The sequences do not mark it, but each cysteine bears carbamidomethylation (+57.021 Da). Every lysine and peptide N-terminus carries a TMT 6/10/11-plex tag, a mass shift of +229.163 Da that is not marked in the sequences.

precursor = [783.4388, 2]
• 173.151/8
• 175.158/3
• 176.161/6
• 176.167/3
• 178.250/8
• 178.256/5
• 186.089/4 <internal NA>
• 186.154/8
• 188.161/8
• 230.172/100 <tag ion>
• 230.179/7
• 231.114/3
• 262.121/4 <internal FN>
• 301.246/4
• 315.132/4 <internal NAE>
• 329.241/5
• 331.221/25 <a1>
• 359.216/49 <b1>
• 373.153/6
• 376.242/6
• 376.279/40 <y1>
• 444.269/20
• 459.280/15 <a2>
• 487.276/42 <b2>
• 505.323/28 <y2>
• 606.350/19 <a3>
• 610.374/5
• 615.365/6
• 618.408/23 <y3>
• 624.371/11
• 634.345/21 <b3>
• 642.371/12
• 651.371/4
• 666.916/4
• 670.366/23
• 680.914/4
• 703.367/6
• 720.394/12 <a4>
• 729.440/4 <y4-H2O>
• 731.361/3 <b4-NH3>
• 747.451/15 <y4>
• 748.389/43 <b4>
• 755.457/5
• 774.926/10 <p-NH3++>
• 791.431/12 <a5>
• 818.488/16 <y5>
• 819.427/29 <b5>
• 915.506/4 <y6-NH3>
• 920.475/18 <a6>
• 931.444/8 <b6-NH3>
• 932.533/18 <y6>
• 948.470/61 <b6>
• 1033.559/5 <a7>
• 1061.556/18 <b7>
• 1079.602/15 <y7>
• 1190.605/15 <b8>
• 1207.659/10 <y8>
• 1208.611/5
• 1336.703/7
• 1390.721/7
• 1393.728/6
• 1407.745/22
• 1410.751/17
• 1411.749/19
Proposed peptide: EQFNAEIEK (99%)
Modified residues: only the fixed ones
Formula: C64[13C]8H114N14[15N]2O22
Calculated monoisotopic mass: 1564.8503 Da
Protein: Addiction module antitoxin, RelB/DinJ family (Dhaf_3445, B8FPN1)
Residues: 67-75
Protein's organism: Desulfitobacterium hafniense
Measured neutral mass: 1564.863 Da
Order not shown by the fragments: none

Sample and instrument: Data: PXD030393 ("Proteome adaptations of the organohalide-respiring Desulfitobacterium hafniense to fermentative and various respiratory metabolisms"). The sample material stems from Desulfitobacterium hafniense DCB-2. Recorded for this sample: strain: DCB-2; material: cells; extract: OFF-Gel peptide fraction; fraction: 01. Enzymatic digestion was performed using trypsin. MS/MS on Orbitrap Fusion Lumos, fragmentation by HCD.